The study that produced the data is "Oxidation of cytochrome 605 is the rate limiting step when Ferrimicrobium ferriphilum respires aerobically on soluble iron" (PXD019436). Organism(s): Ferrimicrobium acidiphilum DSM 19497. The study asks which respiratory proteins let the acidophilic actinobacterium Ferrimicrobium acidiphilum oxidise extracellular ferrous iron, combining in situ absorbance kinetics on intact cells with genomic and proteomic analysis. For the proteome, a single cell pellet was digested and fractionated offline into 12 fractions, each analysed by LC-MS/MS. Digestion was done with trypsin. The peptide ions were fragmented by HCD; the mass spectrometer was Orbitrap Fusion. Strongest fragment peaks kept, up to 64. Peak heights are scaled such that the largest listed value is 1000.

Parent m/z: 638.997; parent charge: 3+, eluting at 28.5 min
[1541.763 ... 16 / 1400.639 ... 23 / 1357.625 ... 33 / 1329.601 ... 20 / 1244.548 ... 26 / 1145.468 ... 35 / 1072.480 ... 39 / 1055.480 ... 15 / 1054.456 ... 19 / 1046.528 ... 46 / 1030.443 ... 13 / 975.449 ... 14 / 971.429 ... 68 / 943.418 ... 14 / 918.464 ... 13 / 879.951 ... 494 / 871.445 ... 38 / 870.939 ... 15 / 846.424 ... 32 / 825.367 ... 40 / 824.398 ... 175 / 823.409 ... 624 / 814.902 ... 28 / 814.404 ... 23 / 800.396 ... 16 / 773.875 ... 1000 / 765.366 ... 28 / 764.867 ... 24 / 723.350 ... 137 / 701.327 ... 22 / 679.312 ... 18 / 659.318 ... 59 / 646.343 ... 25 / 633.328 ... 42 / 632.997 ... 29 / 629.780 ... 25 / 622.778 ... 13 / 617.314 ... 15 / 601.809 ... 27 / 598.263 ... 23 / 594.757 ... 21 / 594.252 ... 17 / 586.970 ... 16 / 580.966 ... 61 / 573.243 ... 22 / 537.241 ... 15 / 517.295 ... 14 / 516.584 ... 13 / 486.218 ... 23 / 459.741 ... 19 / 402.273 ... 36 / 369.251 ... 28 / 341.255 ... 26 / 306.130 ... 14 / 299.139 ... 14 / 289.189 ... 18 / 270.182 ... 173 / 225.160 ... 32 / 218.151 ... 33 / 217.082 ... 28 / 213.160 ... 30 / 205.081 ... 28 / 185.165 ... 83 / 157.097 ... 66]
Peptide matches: {"GVLVTQDRAEAEEDLAAK": "almost certain, 99%"}
Modified residues: none; Chemical formula: C80H135N23O31; Monoisotopic mass: 1913.9694 Da; Explained intensity: 75%; Bonds covered: 12 of 17; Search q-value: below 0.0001; Observed mass: 1913.969 Da
Assignments: {"157.097": "b2", "185.165": "internal-VL-CO", "213.160": "internal-VL", "218.151": "y2", "270.182": "b3", "289.189": "y3", "341.255": "a4", "369.251": "b4", "402.273": "y4", "517.295": "y5", "586.970": "y16^3", "601.809": "y11^2", "632.997": "prec-H2O^3", "633.328": "prec-NH3^3", "646.343": "y6", "659.318": "y12^2", "723.350": "y13^2", "764.867": "y14-H2O^2", "765.366": "y14-NH3^2", "773.875": "y14^2", "814.404": "y15-H2O^2", "814.902": "y15-NH3^2", "823.409": "y15^2", "846.424": "y8", "870.939": "y16-H2O^2", "871.445": "y16-NH3^2", "879.951": "y16^2"}